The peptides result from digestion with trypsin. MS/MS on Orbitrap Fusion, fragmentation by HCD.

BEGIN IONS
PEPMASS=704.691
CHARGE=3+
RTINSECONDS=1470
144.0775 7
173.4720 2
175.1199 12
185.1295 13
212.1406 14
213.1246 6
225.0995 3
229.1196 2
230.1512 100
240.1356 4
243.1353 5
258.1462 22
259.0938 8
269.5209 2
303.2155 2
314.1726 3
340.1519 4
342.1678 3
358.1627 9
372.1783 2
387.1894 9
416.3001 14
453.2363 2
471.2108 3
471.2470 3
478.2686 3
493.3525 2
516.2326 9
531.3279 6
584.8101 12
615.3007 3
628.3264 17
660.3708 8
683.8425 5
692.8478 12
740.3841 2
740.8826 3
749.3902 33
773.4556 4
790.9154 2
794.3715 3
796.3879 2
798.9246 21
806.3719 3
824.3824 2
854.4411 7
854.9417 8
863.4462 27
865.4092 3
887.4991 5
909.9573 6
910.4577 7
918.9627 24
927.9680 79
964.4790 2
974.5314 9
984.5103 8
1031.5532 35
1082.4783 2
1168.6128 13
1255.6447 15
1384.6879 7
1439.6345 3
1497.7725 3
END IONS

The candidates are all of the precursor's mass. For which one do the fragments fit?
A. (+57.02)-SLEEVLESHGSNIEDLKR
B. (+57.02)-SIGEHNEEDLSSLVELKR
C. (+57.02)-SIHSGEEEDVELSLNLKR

Best fit: A

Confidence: 0.85
Marked peaks: 175.1199 = y1, 225.0995 = int(SH), 229.1196 = int(EV), 230.1512 = a2, 240.1356 = b2-18, 243.1353 = int(LE), 258.1462 = b2, 259.0938 = int(EE), 303.2155 = y2, 340.1519 = int(EEV-18), 358.1627 = int(EEV), 372.1783 = int(LEE), 387.1894 = b3, 416.3001 = y3, 471.2470 = int(LEEV), 516.2326 = b4, 531.3279 = y4, 584.8101 = y10^2, 615.3007 = b5, 628.3264 = y11^2, 660.3708 = y5, 683.8425 = y12-18^2, 692.8478 = y12^2, 740.3841 = y13-18^2, 740.8826 = y13-17^2, 749.3902 = y13^2, 773.4556 = y6, 798.9246 = y14^2, 854.4411 = y15-18^2, 854.9417 = y15-18^2+i, 863.4462 = y15^2, 887.4991 = y7, 918.9627 = y16-18^2, 927.9680 = y16^2, 974.5314 = y8, 984.5103 = y17^2, 1031.5532 = y9, 1168.6128 = y10, 1255.6447 = y11, 1384.6879 = y12, 1497.7725 = y13